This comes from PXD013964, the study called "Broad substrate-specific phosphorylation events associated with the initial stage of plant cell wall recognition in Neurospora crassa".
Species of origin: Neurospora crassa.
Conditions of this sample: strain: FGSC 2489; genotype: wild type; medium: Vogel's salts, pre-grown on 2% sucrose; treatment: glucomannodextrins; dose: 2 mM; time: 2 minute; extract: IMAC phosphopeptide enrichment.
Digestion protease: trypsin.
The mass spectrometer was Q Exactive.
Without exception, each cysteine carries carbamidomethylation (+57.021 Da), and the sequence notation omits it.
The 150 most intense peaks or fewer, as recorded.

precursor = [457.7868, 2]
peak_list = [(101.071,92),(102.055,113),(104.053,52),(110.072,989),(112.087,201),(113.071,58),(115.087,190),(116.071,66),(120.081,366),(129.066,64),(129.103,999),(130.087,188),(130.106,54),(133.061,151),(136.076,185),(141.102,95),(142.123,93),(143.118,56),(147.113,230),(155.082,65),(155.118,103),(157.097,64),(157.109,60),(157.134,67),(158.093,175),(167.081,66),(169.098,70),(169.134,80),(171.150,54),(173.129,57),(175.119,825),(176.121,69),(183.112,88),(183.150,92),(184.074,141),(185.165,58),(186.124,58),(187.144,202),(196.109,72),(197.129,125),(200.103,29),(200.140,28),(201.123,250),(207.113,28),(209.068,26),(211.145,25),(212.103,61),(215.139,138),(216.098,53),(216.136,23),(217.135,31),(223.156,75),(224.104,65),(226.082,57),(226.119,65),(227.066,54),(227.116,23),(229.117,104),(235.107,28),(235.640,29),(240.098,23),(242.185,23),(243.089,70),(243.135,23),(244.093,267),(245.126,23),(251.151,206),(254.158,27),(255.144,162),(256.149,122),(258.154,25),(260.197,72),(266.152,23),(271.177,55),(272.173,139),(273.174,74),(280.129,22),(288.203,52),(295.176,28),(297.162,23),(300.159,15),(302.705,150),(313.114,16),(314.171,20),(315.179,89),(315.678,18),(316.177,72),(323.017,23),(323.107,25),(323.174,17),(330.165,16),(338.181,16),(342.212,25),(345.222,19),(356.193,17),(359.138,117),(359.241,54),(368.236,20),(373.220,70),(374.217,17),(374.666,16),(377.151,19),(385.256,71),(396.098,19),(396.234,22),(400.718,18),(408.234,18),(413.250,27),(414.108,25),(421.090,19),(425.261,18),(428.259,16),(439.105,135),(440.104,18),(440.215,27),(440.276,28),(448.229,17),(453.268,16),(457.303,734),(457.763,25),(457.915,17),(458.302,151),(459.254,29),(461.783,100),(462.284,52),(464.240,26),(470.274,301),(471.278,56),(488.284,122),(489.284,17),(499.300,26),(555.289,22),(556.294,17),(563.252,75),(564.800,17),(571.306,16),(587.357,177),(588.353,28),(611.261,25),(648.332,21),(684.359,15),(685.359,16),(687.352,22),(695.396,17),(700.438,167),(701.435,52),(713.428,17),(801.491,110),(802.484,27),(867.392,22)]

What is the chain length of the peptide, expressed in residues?
Number of residues: 8.

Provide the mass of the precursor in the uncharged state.
Neutral mass = 2 × (m/z − 1.00728) = 913.559 Da.

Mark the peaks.
immonium E 102.055 | immonium R-NH3 112.087 | y1-H2O 157.109 | y1-NH3 158.093 | y1 175.119 | y1 13C 176.121 | a2 187.144 | b2-H2O 197.129 | b2 215.139 | y4-H2O++ 235.640 | y2-NH3 271.177 | y2 288.203 | int(EAI) 314.171 | y3-NH3 342.212 | y3 359.241 | y4-H2O 470.274 | y4-H2O 13C 471.278 | y4 488.284 | y4 13C 489.284 | y5 587.357 | y6 700.438 | y6 13C 701.435 | y7 801.491

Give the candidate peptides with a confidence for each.
ITIVEAIR, 99%

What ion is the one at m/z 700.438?
mz=700.438; ion=y6; description=the last 6 residues (IVEAIR), charge 1+

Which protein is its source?
Coatomer subunit gamma (NCU01992, Q7SFN9), residues 394 to 401.

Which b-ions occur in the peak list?
b2.

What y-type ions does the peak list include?
y1, y2, y3, y4, y5, y6 and y7.